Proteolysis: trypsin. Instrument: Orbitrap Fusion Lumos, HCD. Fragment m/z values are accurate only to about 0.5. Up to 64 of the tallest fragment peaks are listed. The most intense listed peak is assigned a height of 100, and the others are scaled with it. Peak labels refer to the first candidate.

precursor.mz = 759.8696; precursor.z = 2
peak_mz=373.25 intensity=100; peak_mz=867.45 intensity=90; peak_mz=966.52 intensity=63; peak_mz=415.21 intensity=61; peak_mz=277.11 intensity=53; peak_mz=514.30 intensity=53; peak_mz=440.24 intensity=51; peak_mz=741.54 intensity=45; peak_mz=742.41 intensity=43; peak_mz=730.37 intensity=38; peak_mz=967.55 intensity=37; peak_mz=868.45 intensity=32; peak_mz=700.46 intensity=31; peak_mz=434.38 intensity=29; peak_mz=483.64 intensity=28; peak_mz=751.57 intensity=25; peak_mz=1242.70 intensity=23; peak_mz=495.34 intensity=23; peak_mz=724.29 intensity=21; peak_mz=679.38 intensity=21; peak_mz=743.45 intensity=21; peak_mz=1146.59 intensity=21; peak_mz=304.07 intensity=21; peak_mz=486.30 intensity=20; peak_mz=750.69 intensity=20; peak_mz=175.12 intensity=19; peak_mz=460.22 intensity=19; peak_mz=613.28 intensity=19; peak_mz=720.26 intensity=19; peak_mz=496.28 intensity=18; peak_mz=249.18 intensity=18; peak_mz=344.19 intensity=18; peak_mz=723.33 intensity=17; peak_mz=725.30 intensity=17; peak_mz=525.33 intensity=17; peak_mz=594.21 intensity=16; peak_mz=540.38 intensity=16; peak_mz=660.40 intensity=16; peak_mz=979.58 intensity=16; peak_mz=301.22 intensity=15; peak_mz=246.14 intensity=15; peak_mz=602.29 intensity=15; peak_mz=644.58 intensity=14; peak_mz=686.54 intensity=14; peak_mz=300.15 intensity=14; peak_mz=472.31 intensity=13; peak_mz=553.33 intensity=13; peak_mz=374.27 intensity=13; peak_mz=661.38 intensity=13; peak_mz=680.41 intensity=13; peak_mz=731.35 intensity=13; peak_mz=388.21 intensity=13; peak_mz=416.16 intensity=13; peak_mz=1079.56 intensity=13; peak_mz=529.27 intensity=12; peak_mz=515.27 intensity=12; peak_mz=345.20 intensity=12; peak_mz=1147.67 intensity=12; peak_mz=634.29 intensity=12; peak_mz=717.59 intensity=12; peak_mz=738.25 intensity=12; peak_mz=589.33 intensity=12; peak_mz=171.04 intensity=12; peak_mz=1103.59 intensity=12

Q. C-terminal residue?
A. Arginine [R].

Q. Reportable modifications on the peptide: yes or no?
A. None.

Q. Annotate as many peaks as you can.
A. 175.12: y1 +R, 373.25: y3 +PT, 602.29: y5 +ND, 730.37: y6 +Q, 867.45: y7 +H, 434.38: y7²⁺, 966.52: y8 +V, 1079.56: y9 +I, 540.38: y9²⁺, 1242.70: y10 +Y, 686.54: y11²⁺ +E, 277.11: b2 +FE, 440.24: b3 +Y, 553.33: b4 +I, 1146.59: b9, 634.29: b5-H2O, 249.18: a2, 525.33: a4, 374.27: y3 13C, 731.35: y6 13C, 868.45: y7 13C, 967.55: y8 13C, 1147.67: b9 13C

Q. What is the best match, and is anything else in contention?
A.
1) FEYIVHQNDPTR [99%]

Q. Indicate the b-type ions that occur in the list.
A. b2, b3, b4 and b9.

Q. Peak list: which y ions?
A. y1, y3, y5, y6, y7, y8, y9, y10 and y11.